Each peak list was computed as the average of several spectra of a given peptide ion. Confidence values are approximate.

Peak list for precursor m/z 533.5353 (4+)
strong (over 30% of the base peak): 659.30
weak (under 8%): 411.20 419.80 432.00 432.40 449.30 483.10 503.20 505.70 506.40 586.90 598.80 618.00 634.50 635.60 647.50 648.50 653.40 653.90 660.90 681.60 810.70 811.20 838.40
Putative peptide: GVAFHPTQPWILTSLHNGR
Confidence: 99%
Modifications: none; Elemental formula: C98H147N29O25; Calculated mass: 2130.1123 Da; Matched intensity: 81%; Bonds covered: 5 of 18; Protein match: Putative coatomer subunit alpha (SPBPJ4664.04, Q96WV5); Order not shown by the fragments: G1-V2, F4-H5, P6-Q8, P9-W10, I11-R19
Annotated peaks:
m/z 659.30: y17+++
m/z 432.00: y11+++
m/z 647.50: y11++
m/z 635.60: y16+++
m/z 505.70: y9++
m/z 810.70: y14++

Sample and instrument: Sample species: Schizosaccharomyces pombe. Peptide fragmentation: CID. Fragment tolerance: 0.5 m/z.